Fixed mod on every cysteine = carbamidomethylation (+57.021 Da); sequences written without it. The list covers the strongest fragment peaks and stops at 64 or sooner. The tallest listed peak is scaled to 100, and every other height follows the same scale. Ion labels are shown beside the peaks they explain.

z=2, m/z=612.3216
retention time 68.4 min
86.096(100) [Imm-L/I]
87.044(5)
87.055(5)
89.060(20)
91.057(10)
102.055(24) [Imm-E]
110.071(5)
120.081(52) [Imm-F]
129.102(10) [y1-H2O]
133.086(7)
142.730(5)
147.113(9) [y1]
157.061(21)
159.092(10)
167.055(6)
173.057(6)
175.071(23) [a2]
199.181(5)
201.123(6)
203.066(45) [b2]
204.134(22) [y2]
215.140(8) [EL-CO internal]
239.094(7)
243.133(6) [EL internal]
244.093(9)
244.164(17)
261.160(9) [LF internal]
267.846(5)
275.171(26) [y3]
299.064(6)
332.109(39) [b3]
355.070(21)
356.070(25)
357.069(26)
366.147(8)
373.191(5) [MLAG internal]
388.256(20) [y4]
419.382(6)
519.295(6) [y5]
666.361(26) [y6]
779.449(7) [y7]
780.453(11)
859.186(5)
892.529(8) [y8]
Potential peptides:
#1 SDELLFMLAGK | secure
Mass error: +1.5 ppm
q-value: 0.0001
Precursor neutral mass: 1222.629 Da
Order not shown by the fragments: S1-D2

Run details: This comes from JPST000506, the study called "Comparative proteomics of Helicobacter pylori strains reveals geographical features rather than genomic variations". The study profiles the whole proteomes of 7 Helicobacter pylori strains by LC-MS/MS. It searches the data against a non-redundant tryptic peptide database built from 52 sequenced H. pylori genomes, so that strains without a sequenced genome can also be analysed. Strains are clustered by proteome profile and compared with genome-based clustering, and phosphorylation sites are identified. Recorded for this sample: organism: Helicobacter pylori. Peptides were generated by digestion with trypsin.